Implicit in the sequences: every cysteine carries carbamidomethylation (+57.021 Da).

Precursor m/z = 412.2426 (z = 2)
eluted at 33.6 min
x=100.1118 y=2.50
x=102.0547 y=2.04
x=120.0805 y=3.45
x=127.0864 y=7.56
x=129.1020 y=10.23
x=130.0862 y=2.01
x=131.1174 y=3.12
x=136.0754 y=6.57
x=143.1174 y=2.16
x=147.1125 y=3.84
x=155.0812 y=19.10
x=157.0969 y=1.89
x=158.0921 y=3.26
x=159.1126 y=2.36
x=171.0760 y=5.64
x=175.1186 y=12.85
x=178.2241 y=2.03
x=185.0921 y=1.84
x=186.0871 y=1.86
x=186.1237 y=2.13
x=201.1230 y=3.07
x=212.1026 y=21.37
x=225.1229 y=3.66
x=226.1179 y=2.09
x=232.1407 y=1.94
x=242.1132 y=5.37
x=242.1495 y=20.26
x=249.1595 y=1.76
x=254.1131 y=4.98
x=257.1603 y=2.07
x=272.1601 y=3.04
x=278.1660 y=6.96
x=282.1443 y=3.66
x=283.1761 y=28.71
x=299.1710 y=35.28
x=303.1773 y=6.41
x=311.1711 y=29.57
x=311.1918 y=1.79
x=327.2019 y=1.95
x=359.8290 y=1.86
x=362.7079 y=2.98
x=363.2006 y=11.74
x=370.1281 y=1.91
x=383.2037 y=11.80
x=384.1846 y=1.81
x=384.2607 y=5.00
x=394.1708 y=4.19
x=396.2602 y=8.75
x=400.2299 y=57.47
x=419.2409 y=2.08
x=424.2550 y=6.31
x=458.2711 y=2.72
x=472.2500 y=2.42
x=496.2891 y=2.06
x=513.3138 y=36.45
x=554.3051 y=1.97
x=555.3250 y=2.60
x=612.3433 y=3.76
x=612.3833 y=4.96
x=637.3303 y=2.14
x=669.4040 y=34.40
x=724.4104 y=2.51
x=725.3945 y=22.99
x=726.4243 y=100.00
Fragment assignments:
m/z 175.1186: y1
m/z 303.1773: y3
m/z 400.2299: y4
m/z 513.3138: y5
m/z 257.1603: y5 2+
m/z 612.3833: y6
m/z 669.4040: y7
m/z 726.4243: y8
m/z 155.0812: b2
m/z 212.1026: b3
m/z 311.1711: b4
m/z 424.2550: b5
m/z 158.0921: y1-NH3
m/z 383.2037: y4-NH3
m/z 496.2891: y5-NH3
m/z 127.0864: a2
m/z 283.1761: a4
m/z 396.2602: a5
m/z 129.1020: int GV-CO
m/z 157.0969: int GV
m/z 226.1179: int PGA
m/z 327.2019: int GGVL
Proposed sequence: PGGVLPGAR
Conf.: high, 99%
Formula: C36H62N12O10
Calculated monoisotopic mass: 822.4712 Da
Precursor error: -0.7 ppm
Bond coverage: 7 of 8
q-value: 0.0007
Source protein: Elastin (ELN, P15502)
Position in protein: 151-159
Precursor neutral mass: 822.471 Da
Specificity: one end was not made by the enzyme
Order not shown by the fragments: G7-A8

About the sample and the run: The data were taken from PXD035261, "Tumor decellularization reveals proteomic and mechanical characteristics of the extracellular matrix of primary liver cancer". The sample is from Homo sapiens. Protease used: trypsin. Fragmentation by HCD; spectra measured on Orbitrap Fusion Lumos.